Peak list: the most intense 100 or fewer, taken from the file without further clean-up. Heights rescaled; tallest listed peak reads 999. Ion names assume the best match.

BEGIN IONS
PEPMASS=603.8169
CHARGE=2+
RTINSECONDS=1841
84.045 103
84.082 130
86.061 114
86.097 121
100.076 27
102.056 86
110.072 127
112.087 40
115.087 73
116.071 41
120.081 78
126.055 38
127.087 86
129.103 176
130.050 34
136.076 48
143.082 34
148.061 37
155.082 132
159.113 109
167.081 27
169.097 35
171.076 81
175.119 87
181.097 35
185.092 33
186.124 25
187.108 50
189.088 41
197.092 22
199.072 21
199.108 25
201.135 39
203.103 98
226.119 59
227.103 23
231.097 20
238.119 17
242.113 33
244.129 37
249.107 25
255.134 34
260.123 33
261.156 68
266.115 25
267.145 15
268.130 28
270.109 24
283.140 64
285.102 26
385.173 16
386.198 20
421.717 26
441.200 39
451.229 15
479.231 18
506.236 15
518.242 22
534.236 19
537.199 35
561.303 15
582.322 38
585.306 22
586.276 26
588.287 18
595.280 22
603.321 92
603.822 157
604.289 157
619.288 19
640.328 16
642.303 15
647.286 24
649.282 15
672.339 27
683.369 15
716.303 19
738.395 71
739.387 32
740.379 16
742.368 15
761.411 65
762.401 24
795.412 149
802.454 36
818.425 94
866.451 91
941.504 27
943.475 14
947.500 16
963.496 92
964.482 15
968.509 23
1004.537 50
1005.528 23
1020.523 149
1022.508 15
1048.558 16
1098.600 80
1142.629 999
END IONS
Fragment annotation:
- 203.103: y2
- 260.123: y3
- 738.395: y8
- 795.412: y9
- 866.451: y10
- 963.496: y11
- 1020.523: y12
- 187.108: b2
- 244.129: b3
- 947.500: b11
- 1004.537: b12
- 185.092: y2-H2O
- 242.113: y3-H2O
- 169.097: b2-H2O
- 226.119: b3-H2O
- 451.229: b6-H2O
- 761.411: b9-H2O
- 762.401: b9-NH3
- 159.113: a2
- 283.140: GPAG internal
- 112.087: immonium R-NH3
Assignment: SVGPAGPRGPAGPS [0.99]
Theoretical neutral mass: 1205.6153 Da
Share of listed intensity explained: 23%
Stretches of unproven order: S1-V2, P7-A11, P13-S14

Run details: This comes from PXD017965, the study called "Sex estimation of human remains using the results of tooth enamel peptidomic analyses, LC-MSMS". Organism: Homo sapiens. The sample: material: tooth enamel (archaeological remains). Take into account that no protease digestion was applied to these peptides. Spectra were acquired on Q Exactive.